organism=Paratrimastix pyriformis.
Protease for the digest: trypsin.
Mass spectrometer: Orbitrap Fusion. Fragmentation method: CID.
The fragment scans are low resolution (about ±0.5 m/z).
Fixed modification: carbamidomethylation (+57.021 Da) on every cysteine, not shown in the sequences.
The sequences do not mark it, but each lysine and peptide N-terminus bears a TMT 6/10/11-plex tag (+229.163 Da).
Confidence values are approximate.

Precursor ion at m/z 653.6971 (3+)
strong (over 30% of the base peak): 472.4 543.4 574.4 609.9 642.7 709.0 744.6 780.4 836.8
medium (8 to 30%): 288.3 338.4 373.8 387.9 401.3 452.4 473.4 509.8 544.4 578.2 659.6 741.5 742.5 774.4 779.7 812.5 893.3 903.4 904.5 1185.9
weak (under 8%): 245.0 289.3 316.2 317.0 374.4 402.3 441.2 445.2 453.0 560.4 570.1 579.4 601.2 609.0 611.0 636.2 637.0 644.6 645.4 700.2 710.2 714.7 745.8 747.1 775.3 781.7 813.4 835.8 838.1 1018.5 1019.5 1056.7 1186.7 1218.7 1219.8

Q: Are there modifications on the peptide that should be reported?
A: None.

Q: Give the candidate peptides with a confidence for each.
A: SFNPVEDEAVVAALLR (99%)

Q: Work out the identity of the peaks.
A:
* 288.3 = y2
* 338.4 = b4^2
* 387.9 = b5^2
* 401.3 = y3
* 402.3 = y3 iso1
* 452.4 = b6^2
* 472.4 = y4
* 473.4 = y4 iso1
* 509.8 = b7^2
* 543.4 = y5
* 544.4 = y5 iso1
* 574.4 = b8^2
* 578.2 = b3
* 579.4 = b3 iso1
* 609.9 = b9^2
* 642.7 = y12^2
* 659.6 = b10^2
* 709.0 = b11^2
* 741.5 = y7
* 742.5 = y7 iso1
* 744.6 = b12^2
* 774.4 = b5
* 775.3 = b5 iso1
* 780.4 = b13^2
* 812.5 = y8
* 813.4 = y8 iso1
* 836.8 = b14^2
* 893.3 = b15^2
* 903.4 = b6
* 904.5 = b6 iso1
* 1018.5 = b7
* 1056.7 = y10
* 1218.7 = b9

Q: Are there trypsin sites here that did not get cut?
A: Zero.

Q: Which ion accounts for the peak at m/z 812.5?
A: That's y8 at m/z 812.5, in other words the last 8 residues (AVVAALLR), charge 1+.

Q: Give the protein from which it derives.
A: protein-tyrosine-phosphatase (PAPYR_3246, A0ABQ8UN49), residues 937 to 952.

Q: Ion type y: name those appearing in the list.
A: y2, y3, y4, y5, y7, y8, y10 and y12.